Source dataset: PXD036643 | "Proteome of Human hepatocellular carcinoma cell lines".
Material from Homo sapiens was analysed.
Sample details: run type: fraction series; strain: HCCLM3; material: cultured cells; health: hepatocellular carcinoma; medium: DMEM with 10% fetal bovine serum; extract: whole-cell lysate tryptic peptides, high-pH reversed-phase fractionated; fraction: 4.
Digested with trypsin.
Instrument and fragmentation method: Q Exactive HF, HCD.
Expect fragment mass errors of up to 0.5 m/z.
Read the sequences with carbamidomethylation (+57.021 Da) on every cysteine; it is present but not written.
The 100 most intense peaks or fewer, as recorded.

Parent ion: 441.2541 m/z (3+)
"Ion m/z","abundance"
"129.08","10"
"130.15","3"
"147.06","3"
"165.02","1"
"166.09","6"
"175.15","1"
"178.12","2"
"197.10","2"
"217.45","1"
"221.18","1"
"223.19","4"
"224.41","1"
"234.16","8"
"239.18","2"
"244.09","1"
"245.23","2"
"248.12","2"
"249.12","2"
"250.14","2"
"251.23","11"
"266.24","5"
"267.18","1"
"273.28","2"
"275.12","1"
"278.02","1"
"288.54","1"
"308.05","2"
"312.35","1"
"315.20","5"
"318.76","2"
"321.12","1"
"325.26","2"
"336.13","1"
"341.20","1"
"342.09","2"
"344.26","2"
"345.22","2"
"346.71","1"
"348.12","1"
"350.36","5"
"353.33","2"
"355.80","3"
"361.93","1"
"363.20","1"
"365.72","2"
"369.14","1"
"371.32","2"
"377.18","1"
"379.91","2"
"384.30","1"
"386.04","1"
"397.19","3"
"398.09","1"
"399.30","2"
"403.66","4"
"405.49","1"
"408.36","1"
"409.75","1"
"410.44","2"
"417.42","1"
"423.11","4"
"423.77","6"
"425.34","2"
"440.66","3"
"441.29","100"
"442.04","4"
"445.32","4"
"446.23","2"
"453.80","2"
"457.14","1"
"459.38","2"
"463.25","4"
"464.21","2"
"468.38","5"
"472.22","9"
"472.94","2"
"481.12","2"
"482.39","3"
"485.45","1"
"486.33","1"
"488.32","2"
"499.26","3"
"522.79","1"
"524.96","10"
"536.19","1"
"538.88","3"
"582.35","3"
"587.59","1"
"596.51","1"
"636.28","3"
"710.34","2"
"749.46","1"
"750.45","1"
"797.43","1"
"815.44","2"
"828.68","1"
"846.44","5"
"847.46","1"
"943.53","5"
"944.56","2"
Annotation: 147.06 [y1], 234.16 [y2], 499.26 [y4], 636.28 [y5], 318.76 [y5(2+)], 749.46 [y6], 846.44 [y7], 423.77 [y7(2+)], 943.53 [y8], 472.22 [y8(2+)], 251.23 [b2], 129.08 [y1-H2O], 345.22 [y3-NH3], 223.19 [a2], 847.46 [y7 13C], 944.56 [y8 13C]
Peptide matches:
1. LHKPPLHHQSK [confident]
Modified residues: none
Intensity explained: 22%
Backbone bonds with an ion: 8 of 10
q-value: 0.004
Protein's organism: Homo sapiens
Precursor neutral mass: 1320.740 Da
Order taken from the database: L1-H2, H8-Q9